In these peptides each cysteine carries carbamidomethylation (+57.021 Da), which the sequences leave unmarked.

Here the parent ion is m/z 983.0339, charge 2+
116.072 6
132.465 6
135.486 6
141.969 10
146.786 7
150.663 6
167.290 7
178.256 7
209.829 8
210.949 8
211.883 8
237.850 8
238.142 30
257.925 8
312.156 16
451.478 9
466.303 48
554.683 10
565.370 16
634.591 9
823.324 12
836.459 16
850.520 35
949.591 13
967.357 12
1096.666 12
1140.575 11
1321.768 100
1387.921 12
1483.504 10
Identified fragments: y11 = 1321.768; y4 = 466.303; y7 = 850.520; y5 = 565.370; y8 = 949.591; y9 = 1096.666
Candidates, best first: {"SSQLNNPQFVWVVPALR[+10.0083]": "highly likely, 90%"}
Modifications: a heavy SILAC label on R17; Formula: C84[13C]6H139N21[15N]4O24; Calculated mass: 1964.0507 Da; Intensity explained: 48%; Taxon: Homo sapiens; Neutral mass: 1964.053 Da

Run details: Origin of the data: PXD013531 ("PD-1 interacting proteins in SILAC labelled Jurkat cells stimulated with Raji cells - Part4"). Species sampled: Homo sapiens. Experimental condition: strain: Jurkat T cells with heavy-labelled Raji B cells; material: PD-1-OST affinity-purified complexes from cell lysate; extract: Strep-Tactin affinity purification. Proteins were proteolysed with trypsin. Run on Orbitrap Fusion Lumos. Where isotope peaks gave a fragment's charge, it was converted to its singly charged m/z.